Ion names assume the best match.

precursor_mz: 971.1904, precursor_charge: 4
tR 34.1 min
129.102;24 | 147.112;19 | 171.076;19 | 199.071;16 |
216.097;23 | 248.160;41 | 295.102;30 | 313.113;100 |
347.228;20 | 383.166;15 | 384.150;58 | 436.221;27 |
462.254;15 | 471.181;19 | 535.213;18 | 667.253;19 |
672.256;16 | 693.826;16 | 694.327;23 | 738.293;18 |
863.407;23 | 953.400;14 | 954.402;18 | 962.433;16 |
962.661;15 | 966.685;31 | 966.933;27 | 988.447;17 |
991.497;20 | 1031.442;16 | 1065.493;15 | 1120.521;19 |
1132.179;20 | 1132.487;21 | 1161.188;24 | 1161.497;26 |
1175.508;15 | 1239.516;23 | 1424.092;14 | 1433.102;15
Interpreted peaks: y1 at 147.112 | y2 at 248.160 | y3 at 347.228 | y4 at 462.254 | y8 at 863.407 | y9 at 991.497 | y12^2+ at 693.826 | y26^3+ at 988.447 | b2 at 216.097 | y1-18 at 129.102 | b2-17 at 199.071 | b3-17 at 313.113 | b4-18 at 383.166 | b4-17 at 384.150 | b5-17 at 471.181 | b7-18 at 672.256 | precursor-17^4+ at 966.685 | y12^2+ M+1 at 694.327 | precursor-17^4+ M+1 at 966.933
Best match: QSNASSDVEVEEKETSVSKEDTDHEEKASNEDVTK selected as M+1
Match confidence: 90%
Elemental formula: C155H250N44O72 | Explained intensity: 56% | Protein match: PC4 and SFRS1-interacting protein (PSIP1, O75475) | Residues: 101-135

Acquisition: The sample was sourced from Homo sapiens. Recorded for this sample: clinical group: histologically normal; time: fetal; material: liver; extract: basic reversed-phase peptide fractionation; method: basic reversed-phase fractionation, LTQ Orbitrap Elite; fraction: 20. Digest: trypsin. Spectra were acquired by HCD fragmentation.